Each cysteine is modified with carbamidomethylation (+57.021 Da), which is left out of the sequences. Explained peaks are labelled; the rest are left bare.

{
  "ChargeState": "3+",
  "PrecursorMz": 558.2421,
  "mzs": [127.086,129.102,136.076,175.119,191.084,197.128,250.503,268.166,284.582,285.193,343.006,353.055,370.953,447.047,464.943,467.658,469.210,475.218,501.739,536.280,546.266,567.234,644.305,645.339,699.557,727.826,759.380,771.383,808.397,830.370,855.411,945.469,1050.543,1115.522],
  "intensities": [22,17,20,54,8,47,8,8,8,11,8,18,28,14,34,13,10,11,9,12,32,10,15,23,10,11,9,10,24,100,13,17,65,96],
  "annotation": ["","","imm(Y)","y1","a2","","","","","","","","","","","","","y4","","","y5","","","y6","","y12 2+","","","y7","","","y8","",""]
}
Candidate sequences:
1) M[Oxidation]ADEHQHYVAGNER, 99%
PTMs: oxidation on M1
Elemental formula: C68H101N23O25S
Calculated mass: 1671.7060 Da
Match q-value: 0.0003
Source protein: Omega-amidase YafV (HWQ14_00250, A0A7H8UBV1)
Protein positions: 113-126
Organism: Enterobacter cloacae

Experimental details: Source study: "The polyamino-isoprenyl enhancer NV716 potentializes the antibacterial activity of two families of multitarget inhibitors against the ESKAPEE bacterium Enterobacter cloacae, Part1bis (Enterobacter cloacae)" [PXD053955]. The sample material stems from Enterobacter cloacae. Conditions of this sample: strain: ATCC 23355; material: cell lysate; extract: streptavidin enrichment of click-labelled proteins. Digested with trypsin. Instrument | Q Exactive Plus. The software merged each recognised isotope cluster into one peak at charge 1.